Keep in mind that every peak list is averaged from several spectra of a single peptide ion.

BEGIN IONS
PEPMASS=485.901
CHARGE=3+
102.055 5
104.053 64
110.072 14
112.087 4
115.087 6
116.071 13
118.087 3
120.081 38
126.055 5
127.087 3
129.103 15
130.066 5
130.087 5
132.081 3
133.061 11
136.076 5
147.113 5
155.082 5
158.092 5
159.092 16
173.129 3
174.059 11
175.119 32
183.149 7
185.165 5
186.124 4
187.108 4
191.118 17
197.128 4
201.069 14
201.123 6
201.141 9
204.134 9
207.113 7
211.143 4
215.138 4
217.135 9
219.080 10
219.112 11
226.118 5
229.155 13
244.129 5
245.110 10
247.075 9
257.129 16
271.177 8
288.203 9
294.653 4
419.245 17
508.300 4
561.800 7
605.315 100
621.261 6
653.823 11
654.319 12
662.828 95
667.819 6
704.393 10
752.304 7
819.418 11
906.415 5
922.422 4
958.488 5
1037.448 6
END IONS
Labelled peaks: 104.053 M immonium, 112.087 R-NH3 immonium, 120.081 F immonium, 158.092 y1-NH3, 159.092 W immonium, 175.119 y1, 219.080 a2, 247.075 b2, 271.177 y2-NH3, 288.203 y2, 294.653 y4-NH3++, 419.245 y3, 561.800 y8++, 653.823 y10-H2O++, 654.319 y10-NH3++, 662.828 y10++, 704.393 y5, 752.304 b6, 819.418 y6, 958.488 y7-NH3, 1037.448 b8
Interpretation: MDSFRDVWMLR (near certain, 99%)
PTMs: none | Elemental formula: C64H98N18O17S2 | Theoretical neutral mass: 1454.6799 Da | Share of listed intensity explained: 48% | Protein: Cell division activator CedA (cedA, P0AE60) | Residues: 30-40

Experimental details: The material is from Escherichia coli. The experiment used HCD for fragmentation.